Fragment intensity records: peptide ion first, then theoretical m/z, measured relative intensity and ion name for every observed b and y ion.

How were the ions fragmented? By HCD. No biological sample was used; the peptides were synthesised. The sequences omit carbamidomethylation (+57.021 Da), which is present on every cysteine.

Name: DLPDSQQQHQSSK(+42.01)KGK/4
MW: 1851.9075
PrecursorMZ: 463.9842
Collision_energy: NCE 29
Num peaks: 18
147.113 50 y1+
204.134 100 y2+
229.118 180 b2+
326.171 290 b3+
332.229 40 y3+
471.262 110 y8++
471.580 70 y12+++
502.335 20 y4+
509.922 70 y13+++
535.291 90 y9++
542.273 999 y14+++
599.320 80 y10++
663.350 50 y11++
676.399 120 y6+
706.866 350 y12++
764.379 450 y13++
804.457 70 y7+
941.516 30 y8+

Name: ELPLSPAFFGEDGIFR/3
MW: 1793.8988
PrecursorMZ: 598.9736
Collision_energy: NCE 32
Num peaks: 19
175.119 140 y1+
243.134 90 b2+
322.187 300 y2+
435.271 80 y3+
470.730 50 y8++
492.293 669 y4+
544.264 20 y9++
607.320 709 y5+
628.309 20 y11++
708.393 60 b7+
736.362 250 y6+
776.893 40 y14++
793.384 999 y7+
855.461 40 b8+
940.452 290 y8+
1087.521 170 y9+
1158.558 50 y10+
1255.611 20 y11+
1342.643 20 y12+

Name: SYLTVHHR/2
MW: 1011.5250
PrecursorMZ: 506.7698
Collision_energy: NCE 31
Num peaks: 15
175.119 300 y1+
251.103 679 b2+
274.656 60 y4++
312.178 240 y2+
325.180 210 y5++
364.187 120 b3+
381.722 470 y6++
449.237 539 y3+
463.254 140 y7++
465.234 70 b4+
548.305 390 y4+
649.353 999 y5+
701.362 50 b6+
762.437 849 y6+
838.421 40 b7+

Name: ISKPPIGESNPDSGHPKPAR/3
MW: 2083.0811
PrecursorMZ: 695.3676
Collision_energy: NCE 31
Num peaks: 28
175.119 53 y1+
201.123 27 b2+
284.682 27 y5++
329.218 40 b3+
343.209 107 y3+
353.211 40 y6++
425.238 133 y8++
426.271 27 b4+
471.304 13 y4+
531.278 80 y10++
568.357 426 y5+
588.299 13 y11++
631.815 40 y12++
636.408 13 b6+
696.337 173 y13++
705.415 27 y6+
724.847 160 y14++
762.437 27 y7+
781.390 40 y15++
829.916 320 y16++
849.469 107 y8+
878.442 999 y17++
942.490 13 y18++
964.496 27 y9+
1023.547 13 b10+
1061.549 80 y10+
1175.592 27 y11+
1262.624 27 y12+

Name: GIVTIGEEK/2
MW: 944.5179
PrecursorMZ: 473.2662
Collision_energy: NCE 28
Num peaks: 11
147.113 70 y1+
171.113 420 b2+
270.181 120 b3+
276.155 110 y2+
371.229 90 b4+
388.213 70 y7++
405.198 40 y3+
462.219 490 y4+
575.304 420 y5+
676.351 999 y6+
775.420 849 y7+